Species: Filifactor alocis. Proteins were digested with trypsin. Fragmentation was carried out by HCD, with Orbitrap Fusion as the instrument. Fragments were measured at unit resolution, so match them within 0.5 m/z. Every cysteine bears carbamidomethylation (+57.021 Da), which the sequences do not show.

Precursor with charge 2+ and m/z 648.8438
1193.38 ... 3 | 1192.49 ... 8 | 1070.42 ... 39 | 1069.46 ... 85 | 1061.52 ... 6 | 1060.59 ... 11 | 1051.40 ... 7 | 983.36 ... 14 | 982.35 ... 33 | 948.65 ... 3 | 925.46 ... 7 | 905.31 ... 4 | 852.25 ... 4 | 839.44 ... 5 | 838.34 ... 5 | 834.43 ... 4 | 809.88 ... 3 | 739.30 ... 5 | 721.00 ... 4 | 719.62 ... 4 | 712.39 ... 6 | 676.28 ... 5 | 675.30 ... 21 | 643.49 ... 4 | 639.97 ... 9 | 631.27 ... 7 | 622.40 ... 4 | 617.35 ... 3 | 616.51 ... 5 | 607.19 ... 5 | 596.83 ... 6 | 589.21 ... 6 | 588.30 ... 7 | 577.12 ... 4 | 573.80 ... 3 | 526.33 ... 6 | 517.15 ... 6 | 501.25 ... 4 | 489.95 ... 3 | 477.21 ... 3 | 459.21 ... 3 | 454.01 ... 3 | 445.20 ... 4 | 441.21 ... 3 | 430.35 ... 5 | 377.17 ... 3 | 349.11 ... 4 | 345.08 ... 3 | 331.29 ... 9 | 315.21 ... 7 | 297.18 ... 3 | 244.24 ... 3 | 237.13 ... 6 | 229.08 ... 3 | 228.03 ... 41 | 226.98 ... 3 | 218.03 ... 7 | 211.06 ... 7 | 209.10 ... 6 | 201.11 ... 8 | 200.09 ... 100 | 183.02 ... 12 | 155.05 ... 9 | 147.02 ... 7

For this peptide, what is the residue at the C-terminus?
Lysine (K).

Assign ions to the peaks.
| m/z | ion |
|---|---|
| 147.02 | y1+ +K |
| 218.03 | y2+ +A |
| 331.29 | y3+ +L |
| 430.35 | y4+ +V |
| 501.25 | y5+ +A |
| 588.30 | y6+ +S |
| 675.30 | y7+ +S |
| 838.34 | y8+ +Y |
| 925.46 | y9+ +S |
| 982.35 | y10+ +G |
| 1069.46 | y11+ +S |
| 228.03 | b2+ +NL |
| 315.21 | b3+ +S |
| 459.21 | b5+ +GS |
| 211.06 | b2-NH3+ |
| 297.18 | b3-H2O+ |
| 441.21 | b5-H2O+ |
| 200.09 | a2+ |
| 639.97 | parent-H2O++ |
| 676.28 | y7+ isotope |
| 983.36 | y10+ isotope |
| 1070.42 | y11+ isotope |

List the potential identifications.
NLSGSYSSAVLAK
Probability correct: 0.99

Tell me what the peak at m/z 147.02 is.
What appears at m/z 147.02 is y1+, namely the last residue (K), charge 1+.

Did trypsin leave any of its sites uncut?
Missed cleavages: none.

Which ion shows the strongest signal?
m/z 200.09 corresponds to a2+, i.e. the first 2 residues (NL), charge 1+, minus CO.

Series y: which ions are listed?
y1, y2, y3, y4, y5, y6, y7, y8, y9, y10 and y11.